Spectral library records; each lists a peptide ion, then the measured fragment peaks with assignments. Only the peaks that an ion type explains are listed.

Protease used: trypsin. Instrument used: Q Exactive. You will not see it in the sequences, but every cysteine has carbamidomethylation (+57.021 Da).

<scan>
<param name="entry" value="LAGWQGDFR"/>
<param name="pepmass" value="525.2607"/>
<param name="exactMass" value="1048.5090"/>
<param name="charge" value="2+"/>
<x>936.430 865.393 808.370 622.290 605.269 494.232 372.168 322.186 244.107 242.149 216.112 185.127 175.118 159.091 157.133 120.081 101.071</x>
<abundance>42 74 15 38 13 23 6 100 20 14 14 24 32 43 51 62 15</abundance>
<ion>"y8+" "y7+" "y6+" "y5+" "y5-NH3+" "y4+" "int GWQ" "y2+" "int GW" "b3+" "int GW-CO" "b2+" "y1+" "imm. W" "a2+" "imm. F" "imm. Q"</ion>
</scan>
P(correct): 99%

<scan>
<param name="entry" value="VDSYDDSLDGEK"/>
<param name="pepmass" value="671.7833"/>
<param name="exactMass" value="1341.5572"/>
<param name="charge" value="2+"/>
<x>1243.489 1128.455 878.378 763.342 648.324 561.286 448.199 333.177 215.102 187.107 136.075 129.102</x>
<abundance>24 73 100 21 35 20 20 32 96 64 71 21</abundance>
<ion>"y11+" "y10+" "y8+" "y7+" "y6+" "y5+" "y4+" "y3+" "b2+" "a2+" "imm. Y" "y1-H2O+"</ion>
</scan>
P(correct): 99%

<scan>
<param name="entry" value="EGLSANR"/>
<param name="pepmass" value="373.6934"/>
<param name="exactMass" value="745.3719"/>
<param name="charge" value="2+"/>
<x>617.337 560.315 447.231 430.206 429.220 369.177 360.198 289.161 282.145 272.135 258.144 187.072 175.119 169.061 159.076 158.092 112.087 102.055</x>
<abundance>9 12 100 7 7 7 39 23 4 12 5 12 37 18 11 7 5 12</abundance>
<ion>"y6+" "y5+" "y4+" "y4-NH3+" "y4-H2O+" "b4-H2O+" "y3+" "y2+" "b3-H2O+" "y2-NH3+" "int GLS" "b2+" "y1+" "b2-H2O+" "a2+" "y1-NH3+" "imm. R-NH3" "a1+"</ion>
</scan>
P(correct): 99%

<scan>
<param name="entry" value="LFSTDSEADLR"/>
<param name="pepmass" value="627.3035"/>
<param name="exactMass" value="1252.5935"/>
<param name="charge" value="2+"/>
<x>1140.512 1122.509 993.445 975.438 906.410 805.366 690.340 603.307 546.253 488.221 474.265 431.228 403.231 348.191 330.182 288.202 261.159 235.109 233.164 189.086 175.118 171.076 161.091 158.092 120.081</x>
<abundance>14 2 100 8 25 22 35 5 2 2 8 2 3 3 2 69 28 2 82 3 11 3 1 2 83</abundance>
<ion>"y10+" "y10-H2O+" "y9+" "y9-H2O+" "y8+" "y7+" "y6+" "y5+" "b5-H2O+" "y9-H2O++" "y4+" "b4-H2O+" "y3+" "b3+" "b3-H2O+" "y2+" "b2+" "int FS" "a2+" "int ST" "y1+" "int ST-H2O" "int ST-CO" "y1-NH3+" "imm. F"</ion>
</scan>
P(correct): 99%